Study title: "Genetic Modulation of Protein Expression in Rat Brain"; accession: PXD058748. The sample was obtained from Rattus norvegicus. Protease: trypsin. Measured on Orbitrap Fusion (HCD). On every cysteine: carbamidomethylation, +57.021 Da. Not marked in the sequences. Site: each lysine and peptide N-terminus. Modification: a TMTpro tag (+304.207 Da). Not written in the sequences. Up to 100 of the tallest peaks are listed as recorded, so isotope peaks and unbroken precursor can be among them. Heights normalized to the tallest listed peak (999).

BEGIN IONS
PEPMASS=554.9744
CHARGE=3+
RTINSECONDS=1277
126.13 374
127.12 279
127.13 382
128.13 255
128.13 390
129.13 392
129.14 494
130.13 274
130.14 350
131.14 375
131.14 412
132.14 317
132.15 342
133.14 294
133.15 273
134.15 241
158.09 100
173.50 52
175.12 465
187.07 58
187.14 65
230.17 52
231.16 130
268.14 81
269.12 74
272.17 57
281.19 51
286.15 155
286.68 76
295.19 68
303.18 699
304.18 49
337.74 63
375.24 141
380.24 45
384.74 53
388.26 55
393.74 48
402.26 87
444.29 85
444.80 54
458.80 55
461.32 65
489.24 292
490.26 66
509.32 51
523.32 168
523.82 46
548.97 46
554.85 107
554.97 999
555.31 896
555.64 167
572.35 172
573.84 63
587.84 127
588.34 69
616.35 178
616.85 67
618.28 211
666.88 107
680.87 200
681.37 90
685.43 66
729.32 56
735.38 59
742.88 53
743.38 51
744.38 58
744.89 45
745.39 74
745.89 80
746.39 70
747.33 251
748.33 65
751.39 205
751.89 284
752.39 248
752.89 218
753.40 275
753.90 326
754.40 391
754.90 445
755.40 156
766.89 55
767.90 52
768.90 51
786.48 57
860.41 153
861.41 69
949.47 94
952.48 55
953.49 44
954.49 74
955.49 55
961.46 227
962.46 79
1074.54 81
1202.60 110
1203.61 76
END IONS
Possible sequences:
- RQITIEEGEQR - 0.99
Mods: only the fixed ones | Formula: C63[13C]7H120N20[15N]2O24 | Mass error: -0.5 ppm | Cleavages seen: 10 of 10
Labelled peaks: 126.13 is reporter ion, 127.12 is reporter ion, 127.13 is reporter ion, 128.13 is reporter ion, 128.13 is reporter ion, 129.13 is reporter ion, 129.14 is reporter ion, 130.13 is reporter ion, 130.14 is reporter ion, 131.14 is reporter ion, 131.14 is reporter ion, 132.14 is reporter ion, 132.15 is reporter ion, 133.14 is reporter ion, 133.15 is reporter ion, 134.15 is reporter ion, 158.09 is y1-NH3, 175.12 is y1, 187.07 is internal-EG, 231.16 is b1 2+, 286.15 is y2-NH3, 286.68 is b2-NH3 2+, 295.19 is b2 2+, 303.18 is y2, 304.18 is y2 iso1, 393.74 is b4-NH3 2+, 402.26 is b4 2+, 458.80 is b5 2+, 461.32 is b1, 489.24 is y4, 523.32 is b6 2+, 523.82 is b6 2+ iso1, 548.97 is precursor-H2O 3+, 554.97 is precursor 3+, 555.31 is precursor 3+ iso1, 555.64 is precursor 3+ iso2, 572.35 is b2-NH3, 587.84 is b7 2+, 588.34 is b7 2+ iso1, 616.35 is b8 2+, 616.85 is b8 2+ iso1, 618.28 is y5, 680.87 is b9 2+, 681.37 is b9 2+ iso1, 685.43 is b3-NH3, 729.32 is y6-H2O, 747.33 is y6, 748.33 is y6 iso1, 786.48 is b4-NH3, 860.41 is y7, 861.41 is y7 iso1, 961.46 is y8, 962.46 is y8 iso1, 1074.54 is y9, 1202.60 is y10, 1203.61 is y10 iso1